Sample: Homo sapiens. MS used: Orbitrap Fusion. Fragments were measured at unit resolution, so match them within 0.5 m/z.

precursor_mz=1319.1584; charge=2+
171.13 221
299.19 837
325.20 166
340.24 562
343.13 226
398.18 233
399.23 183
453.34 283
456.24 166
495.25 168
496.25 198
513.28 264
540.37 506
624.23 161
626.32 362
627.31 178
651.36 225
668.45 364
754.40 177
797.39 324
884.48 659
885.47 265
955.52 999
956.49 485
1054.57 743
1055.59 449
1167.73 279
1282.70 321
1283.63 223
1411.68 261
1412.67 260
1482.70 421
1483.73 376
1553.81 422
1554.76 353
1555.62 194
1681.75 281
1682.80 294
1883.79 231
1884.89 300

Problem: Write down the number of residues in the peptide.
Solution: 26 residues long.

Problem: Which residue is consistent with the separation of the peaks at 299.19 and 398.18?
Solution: Observed difference: 98.99. Matching residue: valine (V). Residue mass: 99.07.

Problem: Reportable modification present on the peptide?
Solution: Yes, it bears a heavy SILAC label on K26.

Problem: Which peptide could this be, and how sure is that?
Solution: GLQVDLQSDGAAAEDIVASEQSLGQK[Label:13C(6)15N(2)] (confident, 99%)

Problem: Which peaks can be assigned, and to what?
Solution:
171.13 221 b2
299.19 837 b3
325.20 166 unknown
340.24 562 y3
343.13 226 unknown
398.18 233 b4
399.23 183 unknown
453.34 283 y4
456.24 166 unknown
495.25 168 b5-H2O
496.25 198 b5-NH3
513.28 264 b5
540.37 506 y5
624.23 161 unknown
626.32 362 b6
627.31 178 b6 M+1
651.36 225 y6-NH3
668.45 364 y6
754.40 177 b7
797.39 324 y7
884.48 659 y8
885.47 265 y8 M+1
955.52 999 y9
956.49 485 unknown
1054.57 743 y10
1055.59 449 y10 M+1
1167.73 279 y11
1282.70 321 y12
1283.63 223 y12 M+1
1411.68 261 y13
1412.67 260 y13 M+1
1482.70 421 y14
1483.73 376 y14 M+1
1553.81 422 y15
1554.76 353 y15 M+1
1555.62 194 unknown
1681.75 281 y17
1682.80 294 unknown
1883.79 231 y19
1884.89 300 y19 M+1

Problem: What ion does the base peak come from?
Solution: Ion: y9. m/z: 955.52. Corresponds to the last 9 residues (ASEQSLGQK), charge 1+.